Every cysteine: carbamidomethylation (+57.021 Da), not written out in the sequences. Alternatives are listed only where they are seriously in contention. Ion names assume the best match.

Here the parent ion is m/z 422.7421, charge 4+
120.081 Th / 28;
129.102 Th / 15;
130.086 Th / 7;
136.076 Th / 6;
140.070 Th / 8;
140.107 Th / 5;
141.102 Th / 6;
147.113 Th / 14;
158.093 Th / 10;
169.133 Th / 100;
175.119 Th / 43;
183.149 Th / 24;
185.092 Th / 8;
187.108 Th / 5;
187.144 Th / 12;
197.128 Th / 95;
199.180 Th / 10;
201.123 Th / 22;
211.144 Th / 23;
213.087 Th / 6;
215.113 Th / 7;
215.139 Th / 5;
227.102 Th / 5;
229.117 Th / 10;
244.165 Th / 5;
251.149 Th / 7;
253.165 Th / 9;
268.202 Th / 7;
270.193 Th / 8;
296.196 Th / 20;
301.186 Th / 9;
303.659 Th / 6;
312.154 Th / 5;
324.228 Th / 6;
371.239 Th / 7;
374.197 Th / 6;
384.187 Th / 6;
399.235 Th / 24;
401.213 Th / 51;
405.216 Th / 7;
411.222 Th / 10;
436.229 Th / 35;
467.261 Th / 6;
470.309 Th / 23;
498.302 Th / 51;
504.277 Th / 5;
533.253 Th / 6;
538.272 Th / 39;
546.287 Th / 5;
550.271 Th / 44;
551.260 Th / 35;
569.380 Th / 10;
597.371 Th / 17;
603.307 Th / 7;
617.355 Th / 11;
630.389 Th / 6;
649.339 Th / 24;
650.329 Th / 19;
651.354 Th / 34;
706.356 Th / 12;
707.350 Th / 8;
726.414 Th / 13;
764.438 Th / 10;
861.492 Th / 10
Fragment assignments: 175.119 is y1 +R; 401.213 is y3 +PE; 538.272 is y4 +H; 651.354 is y5 +L; 764.438 is y6 +L; 861.492 is y7 +P; 270.193 is b2 +LR; 399.235 is b3 +E; 498.302 is b4 +V; 597.371 is b5 +V; 726.414 is b6 +E; 158.093 is y1-NH3; 384.187 is y3-NH3; 253.165 is b2-NH3; 371.239 is a3; 470.309 is a4; 324.228 is internal PLL
Top hit: LREVVETPLLHPER
Est. probability: 0.99
Not ruled out: none
Modified residues: none
Molecular formula: C75H126N22O22
Calculated mass: 1686.9417 Da
Mass error: -1.4 ppm
Bond coverage: 11 of 13
Precursor neutral mass: 1686.939 Da
Order taken from the database: L1-R2, P12-E13

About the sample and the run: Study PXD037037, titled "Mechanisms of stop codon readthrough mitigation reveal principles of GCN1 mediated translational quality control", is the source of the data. The study's record names Caenorhabditis elegans and Homo sapiens. Protein digestion was performed with trypsin. Instrument: Q Exactive HF; fragmentation: HCD.